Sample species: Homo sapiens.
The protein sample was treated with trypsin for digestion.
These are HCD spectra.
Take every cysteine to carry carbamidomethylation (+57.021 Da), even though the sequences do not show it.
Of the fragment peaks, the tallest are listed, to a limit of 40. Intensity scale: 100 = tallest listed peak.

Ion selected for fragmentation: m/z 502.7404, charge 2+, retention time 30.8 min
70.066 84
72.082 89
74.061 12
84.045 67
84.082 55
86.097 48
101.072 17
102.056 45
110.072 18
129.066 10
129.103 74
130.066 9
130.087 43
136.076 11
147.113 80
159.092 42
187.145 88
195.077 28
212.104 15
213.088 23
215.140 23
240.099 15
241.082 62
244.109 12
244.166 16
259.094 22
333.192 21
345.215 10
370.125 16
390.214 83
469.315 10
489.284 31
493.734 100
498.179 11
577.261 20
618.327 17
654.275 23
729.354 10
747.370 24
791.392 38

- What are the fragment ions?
  * 147.113 = y1 +K
* 333.192 = y2 +W
* 390.214 = y3 +G
* 489.284 = y4 +V
* 618.327 = y5 +E
* 747.370 = y6 +E
* 129.103 = y1-H2O
* 130.087 = y1-NH3
* 729.354 = y6-H2O
* 240.099 = b2-H2O
* 241.082 = b2-NH3
* 370.125 = b3-NH3
* 654.275 = b6-H2O
* 101.072 = a1
* 493.734 = prec-H2O++
* 244.109 = int(GW)
* 259.094 = int(EE)
* 72.082 = imm V
* 84.045 = imm E-H2O
* 84.082 = imm K-NH3
* 102.056 = imm E
* 159.092 = imm W

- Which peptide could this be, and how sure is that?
  QEEEVGWK (prob. 0.99)

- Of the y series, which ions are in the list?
  y1, y2, y3, y4, y5 and y6.